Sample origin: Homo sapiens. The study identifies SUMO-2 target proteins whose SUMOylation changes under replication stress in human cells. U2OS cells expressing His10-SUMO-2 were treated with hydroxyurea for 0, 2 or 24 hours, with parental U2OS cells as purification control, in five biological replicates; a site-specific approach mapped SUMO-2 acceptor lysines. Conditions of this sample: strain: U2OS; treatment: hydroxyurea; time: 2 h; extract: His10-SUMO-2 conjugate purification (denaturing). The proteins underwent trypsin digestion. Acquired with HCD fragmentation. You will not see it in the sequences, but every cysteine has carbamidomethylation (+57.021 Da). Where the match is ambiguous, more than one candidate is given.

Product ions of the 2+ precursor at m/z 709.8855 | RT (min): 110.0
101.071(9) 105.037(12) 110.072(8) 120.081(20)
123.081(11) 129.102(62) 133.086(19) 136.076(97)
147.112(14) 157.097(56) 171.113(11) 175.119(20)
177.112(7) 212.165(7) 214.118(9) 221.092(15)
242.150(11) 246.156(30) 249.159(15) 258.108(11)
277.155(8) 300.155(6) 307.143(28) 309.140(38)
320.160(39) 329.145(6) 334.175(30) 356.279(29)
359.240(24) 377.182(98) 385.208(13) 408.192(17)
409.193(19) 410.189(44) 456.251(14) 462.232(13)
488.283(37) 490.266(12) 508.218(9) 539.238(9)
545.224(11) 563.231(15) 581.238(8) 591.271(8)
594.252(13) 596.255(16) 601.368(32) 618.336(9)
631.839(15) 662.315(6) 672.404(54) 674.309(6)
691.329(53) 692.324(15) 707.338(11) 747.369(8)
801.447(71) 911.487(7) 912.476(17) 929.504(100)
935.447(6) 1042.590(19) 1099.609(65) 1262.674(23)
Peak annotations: y1 +R at 175.119; y2 +A at 246.156; y3 +I at 359.240; y4 +E at 488.283; y5 +L at 601.368; y6 +A at 672.404; y7 +E at 801.447; y8 +Q at 929.504; y9 +L at 1042.590; y10 +G at 1099.609; y11 +Y at 1262.674; y11++ at 631.839; b1 +[Carbamyl]-L at 157.097; b2 +Y at 320.160; b3 +G at 377.182; b4 +L at 490.266; b6 +QE at 747.369; y8-H2O at 911.487; y8-NH3 at 912.476; y8-H2O++ at 456.251; a1 at 129.102; internal GL at 171.113; internal YG at 221.092; internal LQ at 242.150; internal QE at 258.108; internal QEA at 329.145; internal YGL at 334.175; internal YGLQ at 462.232; Q immonium at 101.071; Y immonium at 136.076
Assignment: [Carbamyl]-LYGLQEALEIAR
Probability correct: 0.99
PTMs: carbamylation on the N-terminus; Precursor mass error: -0.1 ppm; Intensity explained: 66%; Protein: Transcription factor 20 (TCF20, Q9UGU0); Species: Homo sapiens; Residues the ladder does not order: none